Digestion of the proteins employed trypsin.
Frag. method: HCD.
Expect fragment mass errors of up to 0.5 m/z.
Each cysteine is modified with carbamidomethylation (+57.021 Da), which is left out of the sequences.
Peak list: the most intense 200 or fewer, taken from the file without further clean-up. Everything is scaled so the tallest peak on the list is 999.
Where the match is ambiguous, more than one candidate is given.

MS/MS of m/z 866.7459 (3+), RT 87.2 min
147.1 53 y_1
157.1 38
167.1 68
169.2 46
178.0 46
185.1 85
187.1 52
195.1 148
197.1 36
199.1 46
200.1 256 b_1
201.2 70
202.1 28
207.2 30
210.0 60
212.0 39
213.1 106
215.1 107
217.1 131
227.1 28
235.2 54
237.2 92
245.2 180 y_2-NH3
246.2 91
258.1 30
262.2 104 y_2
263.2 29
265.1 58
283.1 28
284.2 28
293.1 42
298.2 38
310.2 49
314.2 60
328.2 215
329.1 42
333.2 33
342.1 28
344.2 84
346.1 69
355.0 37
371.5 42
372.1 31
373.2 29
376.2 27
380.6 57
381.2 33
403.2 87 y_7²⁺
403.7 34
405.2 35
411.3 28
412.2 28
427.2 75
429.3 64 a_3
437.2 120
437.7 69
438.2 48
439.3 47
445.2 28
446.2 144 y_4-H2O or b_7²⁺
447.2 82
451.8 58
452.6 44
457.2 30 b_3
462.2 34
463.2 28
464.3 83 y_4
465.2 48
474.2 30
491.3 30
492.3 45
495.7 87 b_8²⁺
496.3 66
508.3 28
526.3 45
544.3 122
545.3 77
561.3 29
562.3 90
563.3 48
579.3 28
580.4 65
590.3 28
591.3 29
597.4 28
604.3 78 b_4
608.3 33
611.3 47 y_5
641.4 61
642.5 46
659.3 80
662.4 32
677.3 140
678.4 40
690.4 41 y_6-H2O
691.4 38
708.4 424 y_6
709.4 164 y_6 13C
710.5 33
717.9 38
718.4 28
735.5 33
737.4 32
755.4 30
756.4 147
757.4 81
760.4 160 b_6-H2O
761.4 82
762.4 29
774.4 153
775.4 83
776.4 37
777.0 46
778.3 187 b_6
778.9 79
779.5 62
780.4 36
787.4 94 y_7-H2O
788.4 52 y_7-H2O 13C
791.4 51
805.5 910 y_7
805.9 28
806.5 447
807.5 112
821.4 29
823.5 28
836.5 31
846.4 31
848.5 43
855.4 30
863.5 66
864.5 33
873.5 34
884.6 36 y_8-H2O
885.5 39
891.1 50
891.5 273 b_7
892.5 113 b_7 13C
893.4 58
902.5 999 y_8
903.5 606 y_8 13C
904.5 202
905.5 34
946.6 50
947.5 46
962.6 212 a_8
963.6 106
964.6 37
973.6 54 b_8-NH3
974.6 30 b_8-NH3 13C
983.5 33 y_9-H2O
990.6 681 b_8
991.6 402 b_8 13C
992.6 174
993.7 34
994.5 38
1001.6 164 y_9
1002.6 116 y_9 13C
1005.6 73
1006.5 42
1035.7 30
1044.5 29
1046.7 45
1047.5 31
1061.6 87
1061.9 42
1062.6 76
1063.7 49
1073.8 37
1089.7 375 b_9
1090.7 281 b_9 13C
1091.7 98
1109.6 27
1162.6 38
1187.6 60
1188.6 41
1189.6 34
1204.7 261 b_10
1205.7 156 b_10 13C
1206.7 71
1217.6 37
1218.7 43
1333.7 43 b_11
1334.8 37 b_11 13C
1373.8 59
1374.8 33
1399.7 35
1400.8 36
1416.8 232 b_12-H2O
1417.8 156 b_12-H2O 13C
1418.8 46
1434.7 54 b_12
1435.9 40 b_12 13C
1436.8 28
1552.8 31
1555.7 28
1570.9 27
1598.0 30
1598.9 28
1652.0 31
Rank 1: (carb)-RPCFSSLVVDETYVPPPFSDDK
Confidence: 85%
Next best: another sequence or form [15%]
Modifications: carbamylation on the N-terminus; Formula: C116H172N28O38S; Monoisotopic mass: 2597.2108 Da; Precursor mass error: +1.9 ppm; Bond coverage: 18 of 21; Precursor neutral mass: 2597.216 Da